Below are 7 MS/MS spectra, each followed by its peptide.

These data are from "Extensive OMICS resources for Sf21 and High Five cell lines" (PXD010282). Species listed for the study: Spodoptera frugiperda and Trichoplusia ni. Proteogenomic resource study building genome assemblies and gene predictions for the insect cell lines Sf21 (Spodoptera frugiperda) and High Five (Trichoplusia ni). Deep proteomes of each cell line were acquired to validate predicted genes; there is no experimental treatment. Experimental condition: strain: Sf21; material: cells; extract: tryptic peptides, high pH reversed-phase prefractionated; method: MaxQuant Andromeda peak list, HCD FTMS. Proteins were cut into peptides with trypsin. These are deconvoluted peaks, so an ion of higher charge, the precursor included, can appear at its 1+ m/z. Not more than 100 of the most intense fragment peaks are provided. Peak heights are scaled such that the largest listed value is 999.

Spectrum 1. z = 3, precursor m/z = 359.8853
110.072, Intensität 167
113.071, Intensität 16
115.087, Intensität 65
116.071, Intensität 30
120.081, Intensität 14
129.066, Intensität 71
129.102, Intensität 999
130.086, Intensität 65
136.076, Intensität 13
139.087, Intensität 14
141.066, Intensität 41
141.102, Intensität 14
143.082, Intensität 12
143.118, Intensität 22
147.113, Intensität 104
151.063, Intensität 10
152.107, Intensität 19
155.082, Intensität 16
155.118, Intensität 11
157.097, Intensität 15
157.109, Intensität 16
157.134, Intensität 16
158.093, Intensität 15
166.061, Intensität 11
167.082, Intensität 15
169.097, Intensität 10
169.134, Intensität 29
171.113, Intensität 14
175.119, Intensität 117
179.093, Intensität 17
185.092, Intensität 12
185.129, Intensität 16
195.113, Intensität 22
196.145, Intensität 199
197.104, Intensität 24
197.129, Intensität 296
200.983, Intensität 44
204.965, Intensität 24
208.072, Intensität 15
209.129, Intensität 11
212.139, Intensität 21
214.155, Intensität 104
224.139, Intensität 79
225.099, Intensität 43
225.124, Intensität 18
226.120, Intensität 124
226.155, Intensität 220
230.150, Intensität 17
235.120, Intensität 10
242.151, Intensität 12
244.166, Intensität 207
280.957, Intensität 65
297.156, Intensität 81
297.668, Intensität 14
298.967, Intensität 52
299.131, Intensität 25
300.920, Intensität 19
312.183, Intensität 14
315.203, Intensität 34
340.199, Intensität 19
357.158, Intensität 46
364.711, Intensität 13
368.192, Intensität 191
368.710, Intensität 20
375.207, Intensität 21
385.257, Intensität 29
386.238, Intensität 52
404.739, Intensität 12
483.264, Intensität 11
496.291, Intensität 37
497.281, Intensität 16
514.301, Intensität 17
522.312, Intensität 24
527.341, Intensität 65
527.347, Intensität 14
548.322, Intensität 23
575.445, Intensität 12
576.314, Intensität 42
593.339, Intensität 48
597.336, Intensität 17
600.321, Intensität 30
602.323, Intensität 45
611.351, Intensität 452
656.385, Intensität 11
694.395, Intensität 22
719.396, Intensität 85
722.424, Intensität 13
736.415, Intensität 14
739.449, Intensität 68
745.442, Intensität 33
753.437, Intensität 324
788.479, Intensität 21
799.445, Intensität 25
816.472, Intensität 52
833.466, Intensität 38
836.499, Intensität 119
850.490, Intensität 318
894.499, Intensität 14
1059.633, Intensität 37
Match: QLPKPQAAPK 99%
Explained intensity: 48%
Assigned peaks: y1-H2O (129.102) | y1-NH3 (130.086) | y1 (147.113) | a2 (214.155) | b2-H2O (224.139) | b2-NH3 (225.124) | y2-H2O (226.155) | b2 (242.151) | y2 (244.166) | int(PQA) (297.156) | y6-NH3++ (297.668) | y3 (315.203) | int(PQAA) (368.192) | y4 (386.238) | y5 (514.301) | int(PKPQAA) (593.339) | y6 (611.351) | y7-NH3 (722.424) | y7 (739.449) | b7-H2O (745.442) | b8-H2O (816.472) | y8 (836.499)

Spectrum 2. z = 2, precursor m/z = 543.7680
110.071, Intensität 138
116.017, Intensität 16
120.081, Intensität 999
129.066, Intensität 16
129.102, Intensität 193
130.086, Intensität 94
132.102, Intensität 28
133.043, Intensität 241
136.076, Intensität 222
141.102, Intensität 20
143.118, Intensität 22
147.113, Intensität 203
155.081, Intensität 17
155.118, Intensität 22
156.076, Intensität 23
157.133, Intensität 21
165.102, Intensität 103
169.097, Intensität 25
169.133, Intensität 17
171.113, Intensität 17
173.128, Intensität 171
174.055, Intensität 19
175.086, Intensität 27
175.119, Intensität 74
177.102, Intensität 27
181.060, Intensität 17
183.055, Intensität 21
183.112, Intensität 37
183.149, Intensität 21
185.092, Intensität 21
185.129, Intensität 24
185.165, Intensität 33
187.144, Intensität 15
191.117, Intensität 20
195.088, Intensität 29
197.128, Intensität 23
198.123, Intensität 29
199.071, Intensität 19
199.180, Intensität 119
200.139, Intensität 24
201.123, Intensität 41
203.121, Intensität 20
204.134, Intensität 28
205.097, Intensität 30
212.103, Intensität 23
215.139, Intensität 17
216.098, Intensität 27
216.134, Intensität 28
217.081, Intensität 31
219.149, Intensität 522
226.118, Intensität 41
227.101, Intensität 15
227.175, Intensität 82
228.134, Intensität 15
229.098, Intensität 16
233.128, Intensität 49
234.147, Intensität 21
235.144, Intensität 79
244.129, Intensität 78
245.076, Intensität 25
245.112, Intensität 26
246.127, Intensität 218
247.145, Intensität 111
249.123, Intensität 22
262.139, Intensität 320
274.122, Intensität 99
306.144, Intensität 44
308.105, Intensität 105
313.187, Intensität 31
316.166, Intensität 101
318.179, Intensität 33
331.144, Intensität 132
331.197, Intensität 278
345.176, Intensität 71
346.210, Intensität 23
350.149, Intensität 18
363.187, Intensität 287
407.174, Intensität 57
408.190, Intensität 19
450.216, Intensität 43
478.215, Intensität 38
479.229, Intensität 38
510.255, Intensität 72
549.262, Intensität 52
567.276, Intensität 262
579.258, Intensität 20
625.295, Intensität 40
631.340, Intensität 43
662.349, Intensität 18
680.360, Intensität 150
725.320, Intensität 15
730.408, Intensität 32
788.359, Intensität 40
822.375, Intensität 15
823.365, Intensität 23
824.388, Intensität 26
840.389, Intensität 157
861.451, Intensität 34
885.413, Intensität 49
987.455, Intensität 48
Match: VFC[+57.0215]IGFTN[+0.9840]K 99%
Explained intensity: 63%
Assigned peaks: imm F (120.081) | y1-H2O (129.102) | y1-NH3 (130.086) | imm C(cam) (133.043) | int(IG-CO) (143.118) | y1 (147.113) | int(IG) (171.113) | int(GF-CO) (177.102) | int(TN[+0.9840]-H2O) (199.071) | int(GF) (205.097) | int(TN[+0.9840]) (217.081) | a2 (219.149) | y2-H2O (244.129) | y2-NH3 (245.112) | int(C[+57.0215]I-CO) (246.127) | b2 (247.145) | int(FT) (249.123) | y2 (262.139) | int(C[+57.0215]I) (274.122) | int(GFT) (306.144) | int(FC[+57.0215]) (308.105) | int(IGF) (318.179) | int(C[+57.0215]IG) (331.144) | y3-H2O (345.176) | y3 (363.187) | b3 (407.174) | y4 (510.255) | y5-H2O (549.262) | y5 (567.276) | y6-H2O (662.349) | y6 (680.360) | y7-H2O (822.375) | y7-NH3 (823.365) | y7 (840.389) | y8 (987.455)

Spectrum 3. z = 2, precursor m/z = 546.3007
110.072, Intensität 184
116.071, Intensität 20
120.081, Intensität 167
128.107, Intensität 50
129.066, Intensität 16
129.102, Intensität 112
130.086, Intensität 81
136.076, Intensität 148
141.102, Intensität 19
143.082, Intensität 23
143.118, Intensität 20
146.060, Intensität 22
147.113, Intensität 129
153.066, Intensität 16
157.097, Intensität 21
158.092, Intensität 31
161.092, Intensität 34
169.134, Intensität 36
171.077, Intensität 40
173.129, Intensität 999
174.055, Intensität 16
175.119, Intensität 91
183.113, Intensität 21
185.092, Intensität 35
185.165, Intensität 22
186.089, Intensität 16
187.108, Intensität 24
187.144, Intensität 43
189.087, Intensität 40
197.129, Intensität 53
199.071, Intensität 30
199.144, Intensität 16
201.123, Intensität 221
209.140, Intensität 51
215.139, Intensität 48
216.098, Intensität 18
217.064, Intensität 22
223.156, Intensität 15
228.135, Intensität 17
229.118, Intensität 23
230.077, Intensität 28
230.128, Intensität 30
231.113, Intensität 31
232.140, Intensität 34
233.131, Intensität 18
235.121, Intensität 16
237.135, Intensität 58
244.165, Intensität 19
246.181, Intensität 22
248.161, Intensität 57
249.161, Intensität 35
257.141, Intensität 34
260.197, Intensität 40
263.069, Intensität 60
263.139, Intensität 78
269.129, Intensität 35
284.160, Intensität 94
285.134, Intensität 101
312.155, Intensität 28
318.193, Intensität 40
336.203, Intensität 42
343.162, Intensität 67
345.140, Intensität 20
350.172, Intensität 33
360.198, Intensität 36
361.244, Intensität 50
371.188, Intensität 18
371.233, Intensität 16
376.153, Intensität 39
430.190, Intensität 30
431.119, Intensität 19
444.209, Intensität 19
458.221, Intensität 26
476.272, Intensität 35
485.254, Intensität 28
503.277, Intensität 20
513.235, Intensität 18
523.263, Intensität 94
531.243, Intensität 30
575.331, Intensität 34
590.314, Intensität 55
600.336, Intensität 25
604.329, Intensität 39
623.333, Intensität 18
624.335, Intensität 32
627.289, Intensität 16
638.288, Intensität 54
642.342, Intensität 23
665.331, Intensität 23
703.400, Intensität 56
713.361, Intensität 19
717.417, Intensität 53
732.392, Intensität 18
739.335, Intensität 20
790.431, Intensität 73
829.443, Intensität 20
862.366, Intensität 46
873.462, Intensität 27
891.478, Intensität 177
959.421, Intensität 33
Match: SITSLNDLTK 99%
Explained intensity: 43%
Specificity: one end was not made by the enzyme
Assigned peaks: y1-H2O (129.102) | y1-NH3 (130.086) | y1 (147.113) | a2 (173.129) | b2-H2O (183.113) | b2 (201.123) | y2 (248.161) | b3-H2O (284.160) | int(LND) (343.162) | y3 (361.244) | b4-H2O (371.188) | int(SLND) (430.190) | int(NDLT) (444.209) | y4 (476.272) | y5 (590.314) | y6 (703.400) | y7 (790.431) | y8-H2O (873.462) | y8 (891.478)

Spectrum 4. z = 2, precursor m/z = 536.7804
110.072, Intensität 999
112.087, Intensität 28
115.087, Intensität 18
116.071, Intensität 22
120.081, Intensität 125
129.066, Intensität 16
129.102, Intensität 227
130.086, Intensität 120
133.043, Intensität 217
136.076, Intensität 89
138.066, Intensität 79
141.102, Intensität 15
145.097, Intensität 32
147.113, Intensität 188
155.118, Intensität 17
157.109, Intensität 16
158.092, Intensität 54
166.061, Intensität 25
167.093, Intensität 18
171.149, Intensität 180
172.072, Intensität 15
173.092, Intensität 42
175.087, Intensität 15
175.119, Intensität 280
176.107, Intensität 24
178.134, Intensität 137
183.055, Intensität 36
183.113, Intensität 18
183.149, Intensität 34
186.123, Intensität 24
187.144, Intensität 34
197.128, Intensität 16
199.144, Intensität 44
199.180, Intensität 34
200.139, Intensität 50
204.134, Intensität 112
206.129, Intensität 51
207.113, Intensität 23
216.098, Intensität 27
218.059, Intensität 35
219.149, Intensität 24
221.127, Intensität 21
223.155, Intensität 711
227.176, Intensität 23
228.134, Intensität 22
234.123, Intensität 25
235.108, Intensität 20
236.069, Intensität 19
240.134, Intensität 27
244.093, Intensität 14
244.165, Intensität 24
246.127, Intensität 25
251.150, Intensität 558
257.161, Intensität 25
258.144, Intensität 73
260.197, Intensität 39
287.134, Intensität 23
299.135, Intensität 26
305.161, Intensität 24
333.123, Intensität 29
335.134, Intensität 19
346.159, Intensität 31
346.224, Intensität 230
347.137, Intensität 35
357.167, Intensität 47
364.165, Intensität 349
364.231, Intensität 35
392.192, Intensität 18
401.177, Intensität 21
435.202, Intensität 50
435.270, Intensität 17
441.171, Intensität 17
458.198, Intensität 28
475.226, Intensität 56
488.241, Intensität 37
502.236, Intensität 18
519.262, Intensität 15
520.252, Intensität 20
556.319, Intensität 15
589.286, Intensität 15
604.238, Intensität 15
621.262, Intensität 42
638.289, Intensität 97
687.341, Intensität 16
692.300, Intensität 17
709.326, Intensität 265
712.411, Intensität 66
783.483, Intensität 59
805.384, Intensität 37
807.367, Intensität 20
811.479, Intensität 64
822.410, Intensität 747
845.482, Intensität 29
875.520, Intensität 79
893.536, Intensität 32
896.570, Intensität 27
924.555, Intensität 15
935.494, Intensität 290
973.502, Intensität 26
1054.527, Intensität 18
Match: HLLAYGNER 99%
Explained intensity: 58%
Specificity: one end was not made by the enzyme
Assigned peaks: imm H (110.072) | imm R-NH3 (112.087) | imm Y (136.076) | y1-H2O (157.109) | y1-NH3 (158.092) | int(GN) (172.072) | y1 (175.119) | int(LL-CO) (199.180) | int(AY-CO) (207.113) | int(NE-CO) (216.098) | a2 (223.155) | int(LL) (227.176) | int(AY) (235.108) | int(NE) (244.093) | b2 (251.150) | y2-NH3 (287.134) | int(YGN) (335.134) | y6-H2O++ (346.159) | b3-H2O (346.224) | b3 (364.231) | y3-NH3 (401.177) | b4 (435.270) | y4-NH3 (458.198) | y4 (475.226) | y5-NH3 (621.262) | y5 (638.289) | y6-NH3 (692.300) | y6 (709.326) | y7-NH3 (805.384) | y7 (822.410) | y8 (935.494)

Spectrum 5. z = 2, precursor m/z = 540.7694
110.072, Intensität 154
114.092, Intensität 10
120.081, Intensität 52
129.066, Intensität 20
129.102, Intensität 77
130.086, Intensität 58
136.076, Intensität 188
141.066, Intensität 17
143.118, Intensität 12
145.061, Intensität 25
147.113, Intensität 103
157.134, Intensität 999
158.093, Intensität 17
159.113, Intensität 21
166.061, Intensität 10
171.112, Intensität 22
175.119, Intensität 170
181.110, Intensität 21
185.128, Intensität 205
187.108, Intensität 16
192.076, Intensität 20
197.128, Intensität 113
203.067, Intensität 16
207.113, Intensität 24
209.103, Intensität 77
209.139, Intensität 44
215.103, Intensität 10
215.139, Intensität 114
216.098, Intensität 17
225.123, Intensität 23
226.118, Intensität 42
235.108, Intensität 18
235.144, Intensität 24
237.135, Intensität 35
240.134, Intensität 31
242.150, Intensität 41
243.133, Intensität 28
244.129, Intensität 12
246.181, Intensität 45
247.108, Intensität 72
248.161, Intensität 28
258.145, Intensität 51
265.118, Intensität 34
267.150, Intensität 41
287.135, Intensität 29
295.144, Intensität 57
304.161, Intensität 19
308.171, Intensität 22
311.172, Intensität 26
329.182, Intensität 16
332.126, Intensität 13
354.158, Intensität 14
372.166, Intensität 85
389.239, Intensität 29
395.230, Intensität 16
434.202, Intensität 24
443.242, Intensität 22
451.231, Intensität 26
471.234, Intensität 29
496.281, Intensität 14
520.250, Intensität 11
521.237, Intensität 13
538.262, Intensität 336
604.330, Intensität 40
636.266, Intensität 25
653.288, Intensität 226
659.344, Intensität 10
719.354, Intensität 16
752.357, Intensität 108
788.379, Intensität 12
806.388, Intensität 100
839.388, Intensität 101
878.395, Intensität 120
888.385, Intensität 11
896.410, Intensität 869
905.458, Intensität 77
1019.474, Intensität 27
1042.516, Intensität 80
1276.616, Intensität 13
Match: AIGSVDSFER 99%
Explained intensity: 64%
Specificity: one end was not made by the enzyme
Assigned peaks: imm F (120.081) | int(IG-CO) (143.118) | int(GS) (145.061) | a2 (157.134) | y1-NH3 (158.093) | int(SV-CO) (159.113) | int(IG) (171.112) | y1 (175.119) | b2 (185.128) | int(SV) (187.108) | int(DS) (203.067) | int(SF-CO) (207.113) | int(VD) (215.103) | int(GSV-H2O) (226.118) | int(SF) (235.108) | int(IGS-H2O) (240.134) | b3 (242.150) | int(GSV) (244.129) | int(IGS) (258.145) | y2-NH3 (287.135) | y2 (304.161) | b4-H2O (311.172) | b4 (329.182) | y3-NH3 (434.202) | y3 (451.231) | y4-H2O (520.250) | y4-NH3 (521.237) | y4 (538.262) | y5-NH3 (636.266) | y5 (653.288) | y6 (752.357) | y7 (839.388) | y8-H2O (878.395) | y8 (896.410)

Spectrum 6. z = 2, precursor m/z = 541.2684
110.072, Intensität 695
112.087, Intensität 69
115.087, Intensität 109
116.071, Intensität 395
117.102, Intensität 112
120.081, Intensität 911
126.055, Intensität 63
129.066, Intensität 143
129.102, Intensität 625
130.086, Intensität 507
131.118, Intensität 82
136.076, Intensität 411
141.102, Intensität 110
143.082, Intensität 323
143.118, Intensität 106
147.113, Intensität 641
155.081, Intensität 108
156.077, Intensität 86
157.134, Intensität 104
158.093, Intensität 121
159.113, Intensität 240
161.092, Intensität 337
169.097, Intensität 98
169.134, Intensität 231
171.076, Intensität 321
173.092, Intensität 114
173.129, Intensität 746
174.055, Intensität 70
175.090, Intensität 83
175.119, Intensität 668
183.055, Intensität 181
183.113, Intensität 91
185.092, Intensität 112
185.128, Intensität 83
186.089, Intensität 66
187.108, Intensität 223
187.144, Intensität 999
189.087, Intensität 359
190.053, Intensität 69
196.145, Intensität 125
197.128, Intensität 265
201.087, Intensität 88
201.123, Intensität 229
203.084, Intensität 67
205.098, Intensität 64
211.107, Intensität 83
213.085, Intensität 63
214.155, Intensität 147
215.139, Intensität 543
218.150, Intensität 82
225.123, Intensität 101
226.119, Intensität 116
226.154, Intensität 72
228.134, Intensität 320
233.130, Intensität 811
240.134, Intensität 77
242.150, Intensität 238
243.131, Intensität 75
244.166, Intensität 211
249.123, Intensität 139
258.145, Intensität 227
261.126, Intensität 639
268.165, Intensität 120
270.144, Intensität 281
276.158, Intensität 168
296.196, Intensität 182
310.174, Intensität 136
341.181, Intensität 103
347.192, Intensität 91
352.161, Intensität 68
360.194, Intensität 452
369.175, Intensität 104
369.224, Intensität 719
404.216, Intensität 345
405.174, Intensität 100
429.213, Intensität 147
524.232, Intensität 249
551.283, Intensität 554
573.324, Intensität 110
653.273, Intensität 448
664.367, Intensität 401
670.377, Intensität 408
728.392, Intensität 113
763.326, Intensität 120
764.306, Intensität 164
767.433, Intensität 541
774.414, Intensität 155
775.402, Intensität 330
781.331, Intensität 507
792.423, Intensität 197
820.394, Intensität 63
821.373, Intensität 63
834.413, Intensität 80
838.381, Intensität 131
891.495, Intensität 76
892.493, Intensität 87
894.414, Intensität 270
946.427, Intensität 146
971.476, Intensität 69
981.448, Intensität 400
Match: VSLQESMMR selected as M+1 90%
Explained intensity: 15%
Assigned peaks: imm R-NH3 (112.087) | y1-NH3 (158.093) | a2 (159.113) | b2-H2O (169.097) | y1 (175.119) | b2 (187.108) | y4 (524.232) | y5 (653.273) | y6-H2O (763.326) | y6-NH3 (764.306) | y6 (781.331) | y7 (894.414) | y8 (981.448)

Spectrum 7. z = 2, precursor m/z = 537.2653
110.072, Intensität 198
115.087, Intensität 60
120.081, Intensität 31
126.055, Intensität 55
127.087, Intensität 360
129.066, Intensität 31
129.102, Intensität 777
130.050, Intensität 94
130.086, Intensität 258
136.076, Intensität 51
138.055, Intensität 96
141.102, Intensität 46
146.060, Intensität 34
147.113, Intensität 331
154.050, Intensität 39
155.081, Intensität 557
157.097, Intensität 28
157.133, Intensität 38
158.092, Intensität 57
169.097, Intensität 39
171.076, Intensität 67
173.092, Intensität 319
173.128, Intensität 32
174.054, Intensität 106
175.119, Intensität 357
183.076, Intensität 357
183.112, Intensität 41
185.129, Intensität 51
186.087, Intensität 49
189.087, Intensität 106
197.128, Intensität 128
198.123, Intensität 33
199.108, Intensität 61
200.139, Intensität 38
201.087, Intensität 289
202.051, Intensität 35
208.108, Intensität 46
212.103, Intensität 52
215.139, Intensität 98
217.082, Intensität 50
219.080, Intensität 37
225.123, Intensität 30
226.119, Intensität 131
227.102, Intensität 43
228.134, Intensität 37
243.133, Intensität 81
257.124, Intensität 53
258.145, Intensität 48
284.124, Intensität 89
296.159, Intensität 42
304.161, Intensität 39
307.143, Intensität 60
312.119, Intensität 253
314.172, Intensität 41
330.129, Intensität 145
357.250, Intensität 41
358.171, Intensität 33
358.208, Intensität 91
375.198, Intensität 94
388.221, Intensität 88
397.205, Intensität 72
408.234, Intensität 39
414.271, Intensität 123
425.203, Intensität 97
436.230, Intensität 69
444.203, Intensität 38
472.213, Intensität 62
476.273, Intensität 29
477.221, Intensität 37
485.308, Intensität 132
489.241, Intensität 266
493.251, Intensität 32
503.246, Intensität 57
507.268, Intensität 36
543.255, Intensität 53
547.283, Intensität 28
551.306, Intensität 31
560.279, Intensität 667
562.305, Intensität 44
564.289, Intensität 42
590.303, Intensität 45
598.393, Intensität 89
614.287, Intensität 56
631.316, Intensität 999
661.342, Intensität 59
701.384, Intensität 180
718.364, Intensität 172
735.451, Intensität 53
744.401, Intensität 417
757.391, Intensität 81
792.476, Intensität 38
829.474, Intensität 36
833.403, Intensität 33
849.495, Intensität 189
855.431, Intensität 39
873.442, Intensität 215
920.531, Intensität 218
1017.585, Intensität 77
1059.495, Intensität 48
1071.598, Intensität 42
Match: EAELAANAER 99%
Explained intensity: 44%
Specificity: one end was not made by the enzyme
Assigned peaks: int(LA-CO) (157.133) | y1-NH3 (158.092) | a2 (173.092) | y1 (175.119) | b2-H2O (183.076) | int(LA) (185.129) | int(AN) (186.087) | b2 (201.087) | int(EL-CO) (215.139) | int(EL-H2O) (225.123) | int(EL) (243.133) | int(AAN) (257.124) | int(AEL-H2O) (296.159) | y2 (304.161) | b3-H2O (312.119) | int(AEL) (314.172) | b3 (330.129) | y3-NH3 (358.171) | y3 (375.198) | b4-H2O (425.203) | y4-NH3 (472.213) | y4 (489.241) | y5-NH3 (543.255) | y5 (560.279) | y6-NH3 (614.287) | y6 (631.316) | y7 (744.401) | y8-H2O (855.431) | y8 (873.442)